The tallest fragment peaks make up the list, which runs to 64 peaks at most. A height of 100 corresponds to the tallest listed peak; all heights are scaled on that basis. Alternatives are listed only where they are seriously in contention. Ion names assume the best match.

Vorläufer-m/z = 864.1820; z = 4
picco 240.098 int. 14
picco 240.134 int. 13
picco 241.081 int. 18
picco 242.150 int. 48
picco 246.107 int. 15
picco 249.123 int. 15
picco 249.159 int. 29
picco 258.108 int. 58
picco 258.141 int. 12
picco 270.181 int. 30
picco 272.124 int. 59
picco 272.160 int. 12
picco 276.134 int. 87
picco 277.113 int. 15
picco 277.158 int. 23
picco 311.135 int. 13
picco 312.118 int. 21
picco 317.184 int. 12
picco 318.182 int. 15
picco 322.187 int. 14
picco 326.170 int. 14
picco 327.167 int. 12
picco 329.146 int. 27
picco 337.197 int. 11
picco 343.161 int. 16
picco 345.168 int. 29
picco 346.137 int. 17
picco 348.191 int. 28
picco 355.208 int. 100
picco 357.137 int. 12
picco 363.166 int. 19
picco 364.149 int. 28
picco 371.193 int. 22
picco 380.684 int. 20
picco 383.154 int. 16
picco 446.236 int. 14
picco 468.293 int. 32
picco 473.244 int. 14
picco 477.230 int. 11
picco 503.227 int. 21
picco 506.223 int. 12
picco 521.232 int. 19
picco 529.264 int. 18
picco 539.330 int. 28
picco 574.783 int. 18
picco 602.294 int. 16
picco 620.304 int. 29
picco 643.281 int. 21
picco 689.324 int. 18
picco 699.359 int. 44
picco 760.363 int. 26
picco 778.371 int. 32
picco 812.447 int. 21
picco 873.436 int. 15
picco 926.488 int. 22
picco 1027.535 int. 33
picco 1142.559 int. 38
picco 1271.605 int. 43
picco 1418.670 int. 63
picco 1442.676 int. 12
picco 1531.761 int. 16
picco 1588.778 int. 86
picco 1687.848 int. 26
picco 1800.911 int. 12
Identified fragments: 240.098 QE-H2O internal; 242.150 LQ internal; 246.107 SSA internal; 258.108 QE internal; 270.181 LVG internal; 272.124 EAA internal; 272.160 SAL internal; 276.134 b2; 311.135 QEA-H2O internal; 318.182 GLF internal; 322.187 AIH internal; 329.146 QEA internal; 337.197 y3-H2O; 343.161 AAEA internal; 346.137 b3-NH3; 348.191 AYL internal; 355.208 y3; 363.166 b3; 364.149 EAY internal; 371.193 LQE internal; 468.293 y4; 503.227 b5-H2O; 521.232 b5; 539.330 y5; 602.294 b6-H2O; 620.304 b6; 689.324 b7-H2O; 699.359 y6; 760.363 b8-H2O; 778.371 b8; 812.447 y7; 926.488 y8; 1027.535 y9; 1142.559 y10; 1271.605 y11; 1418.670 y12; 1531.761 y13; 1588.778 y14; 1687.848 y15
Peptide matches:
1. FQSSAVSALQEAAEAYLVGLFEDTNLC(cam)AIHAK [possible]
2. FQSSAVSALQEAAEAYLVGLFEDTNIC(cam)AIHAK [possible]
Leucine and isoleucine cannot be told apart here.

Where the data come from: Proteins were cut into peptides with trypsin. Ion dissociation was performed by HCD.